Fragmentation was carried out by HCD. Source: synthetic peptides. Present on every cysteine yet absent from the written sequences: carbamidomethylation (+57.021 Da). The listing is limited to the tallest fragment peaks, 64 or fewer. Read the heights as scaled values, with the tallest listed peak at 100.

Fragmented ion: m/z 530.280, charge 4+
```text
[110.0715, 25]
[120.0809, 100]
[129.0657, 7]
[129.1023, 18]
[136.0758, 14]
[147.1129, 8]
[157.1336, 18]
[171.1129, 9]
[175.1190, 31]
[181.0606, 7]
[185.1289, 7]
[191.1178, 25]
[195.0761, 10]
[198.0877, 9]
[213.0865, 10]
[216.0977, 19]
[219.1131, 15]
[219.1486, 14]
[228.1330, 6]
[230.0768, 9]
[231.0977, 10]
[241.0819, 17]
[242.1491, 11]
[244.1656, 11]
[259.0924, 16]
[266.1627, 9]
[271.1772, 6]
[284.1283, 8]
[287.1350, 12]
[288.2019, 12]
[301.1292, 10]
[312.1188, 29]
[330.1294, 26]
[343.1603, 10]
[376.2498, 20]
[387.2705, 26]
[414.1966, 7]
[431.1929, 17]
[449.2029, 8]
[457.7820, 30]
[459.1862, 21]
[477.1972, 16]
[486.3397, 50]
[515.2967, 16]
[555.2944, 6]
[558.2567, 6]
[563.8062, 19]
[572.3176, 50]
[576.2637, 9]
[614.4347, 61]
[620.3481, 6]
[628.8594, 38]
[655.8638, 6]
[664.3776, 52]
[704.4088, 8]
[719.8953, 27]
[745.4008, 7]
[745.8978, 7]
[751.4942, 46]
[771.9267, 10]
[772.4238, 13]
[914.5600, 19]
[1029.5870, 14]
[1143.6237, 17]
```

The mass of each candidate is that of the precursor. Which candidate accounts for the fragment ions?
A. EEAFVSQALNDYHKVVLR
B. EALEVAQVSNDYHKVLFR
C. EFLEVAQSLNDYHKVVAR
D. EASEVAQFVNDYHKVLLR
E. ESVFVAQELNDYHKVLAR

Answer: A
Matched b and y ions per candidate: 20 for A, 1 for B, 1 for C, 3 for D and 1 for E.

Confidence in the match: almost certain, 99%
Explained peaks: y1 175.1190, y2 288.2019, y3 387.2705, y4 486.3397, y5 614.4347, y6 751.4942, y6(2+) 376.2498, y7 914.5600, y7(2+) 457.7820, y8 1029.5870, y8(2+) 515.2967, y9 1143.6237, y9(2+) 572.3176, y10(2+) 628.8594, y11(2+) 664.3776, y13(2+) 771.9267, b2 259.0924, b3 330.1294, b4 477.1972, b5 576.2637, y2-NH3 271.1772, y9-NH3(2+) 563.8062, y10-NH3(2+) 620.3481, y11-NH3(2+) 655.8638, y12-NH3(2+) 719.8953, b2-H2O 241.0819, b3-H2O 312.1188, b4-H2O 459.1862, b5-H2O 558.2567, a2 231.0977, a4 449.2029, internal AL-CO 157.1336, internal AL 185.1289, internal AF-CO 191.1178, internal SQ-H2O 198.0877, internal SQ 216.0977, internal AF 219.1131, internal LN 228.1330, internal ND 230.0768, internal HK 266.1627, internal SQA 287.1350, internal YH 301.1292, internal LND 343.1603, internal ALND 414.1966, imm(H) 110.0715, imm(F) 120.0809, imm(Y) 136.0758, y13(2+)+i 772.4238